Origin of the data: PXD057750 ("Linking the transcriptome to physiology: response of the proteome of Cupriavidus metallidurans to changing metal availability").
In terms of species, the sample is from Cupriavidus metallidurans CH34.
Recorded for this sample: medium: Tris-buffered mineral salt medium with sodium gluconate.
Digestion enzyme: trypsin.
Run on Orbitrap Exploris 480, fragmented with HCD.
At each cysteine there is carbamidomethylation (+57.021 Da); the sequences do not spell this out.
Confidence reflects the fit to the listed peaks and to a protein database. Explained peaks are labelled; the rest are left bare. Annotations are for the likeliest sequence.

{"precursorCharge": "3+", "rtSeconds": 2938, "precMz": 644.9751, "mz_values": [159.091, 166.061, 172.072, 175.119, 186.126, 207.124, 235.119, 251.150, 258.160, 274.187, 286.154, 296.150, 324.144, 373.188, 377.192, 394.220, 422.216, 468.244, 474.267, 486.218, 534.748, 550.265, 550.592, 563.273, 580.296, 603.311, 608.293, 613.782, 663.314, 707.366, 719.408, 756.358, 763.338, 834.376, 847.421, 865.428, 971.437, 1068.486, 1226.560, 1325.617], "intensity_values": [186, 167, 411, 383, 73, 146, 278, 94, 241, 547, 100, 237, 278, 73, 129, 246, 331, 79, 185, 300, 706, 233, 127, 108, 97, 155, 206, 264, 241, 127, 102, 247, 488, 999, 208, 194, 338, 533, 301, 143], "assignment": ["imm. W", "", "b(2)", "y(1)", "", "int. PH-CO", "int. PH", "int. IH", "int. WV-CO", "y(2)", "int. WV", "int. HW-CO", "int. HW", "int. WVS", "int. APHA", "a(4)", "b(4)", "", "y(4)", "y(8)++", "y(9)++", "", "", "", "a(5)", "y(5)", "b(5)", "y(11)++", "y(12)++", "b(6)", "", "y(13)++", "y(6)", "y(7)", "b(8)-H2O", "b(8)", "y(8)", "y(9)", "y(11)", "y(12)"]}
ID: GNIHWVSAPHACEAEVR
ID confidence: secure
Mods: only the fixed ones
Calculated mass: 1931.9061 Da
Share of listed intensity explained: 91%
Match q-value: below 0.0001
Source protein: Glutamine--tRNA ligase (glnS, Q1LQ72)
Position in protein: 485-501
Neutral mass: 1931.903 Da
Order not fixed by the main ion series: G1-N2, I3-H4, S7-A8, A14-E15